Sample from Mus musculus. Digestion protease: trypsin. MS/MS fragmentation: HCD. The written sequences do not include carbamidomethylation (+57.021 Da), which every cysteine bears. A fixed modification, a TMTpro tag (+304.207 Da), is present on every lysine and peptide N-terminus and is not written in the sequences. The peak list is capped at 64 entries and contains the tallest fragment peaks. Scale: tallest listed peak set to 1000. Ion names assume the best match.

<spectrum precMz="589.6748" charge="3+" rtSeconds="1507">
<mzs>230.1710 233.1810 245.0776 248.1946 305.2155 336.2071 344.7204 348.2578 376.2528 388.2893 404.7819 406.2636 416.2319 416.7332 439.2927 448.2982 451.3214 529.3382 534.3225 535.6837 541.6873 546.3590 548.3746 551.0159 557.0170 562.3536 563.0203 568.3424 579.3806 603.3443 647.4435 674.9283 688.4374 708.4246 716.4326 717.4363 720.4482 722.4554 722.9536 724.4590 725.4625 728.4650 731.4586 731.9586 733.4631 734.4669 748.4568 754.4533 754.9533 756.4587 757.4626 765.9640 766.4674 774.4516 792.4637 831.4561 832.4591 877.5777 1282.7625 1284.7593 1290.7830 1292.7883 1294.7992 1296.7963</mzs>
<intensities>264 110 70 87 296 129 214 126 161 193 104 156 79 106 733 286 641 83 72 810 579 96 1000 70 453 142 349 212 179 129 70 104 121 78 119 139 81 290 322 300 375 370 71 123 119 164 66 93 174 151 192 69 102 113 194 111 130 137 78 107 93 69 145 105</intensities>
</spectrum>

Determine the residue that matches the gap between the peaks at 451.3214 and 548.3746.
A residue mass of 97.0528, that of proline (P), matches the observed gap of 97.0532.

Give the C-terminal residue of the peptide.
K = lysine.

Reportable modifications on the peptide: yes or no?
Yes: phosphorylation on S3 and oxidation on M5.

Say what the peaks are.
y1 +K (451.3214) | y2 +P (548.3746) | y4 +PM(ox) (792.4637) | b1 +A (376.2528) | b2^2 +K (404.7819) | y4-CH4SO (728.4650) | y4-H2O (774.4516) | b3-H3PO4 (877.5777) | b3-H3PO4^2 (439.2927) | a1 (348.2578) | precursor-H3PO4^3 (557.0170) | precursor-CH4SO^3 (568.3424) | intact tag (305.2155)

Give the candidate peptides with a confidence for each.
* AKS(ph)PM(ox)PK [secure]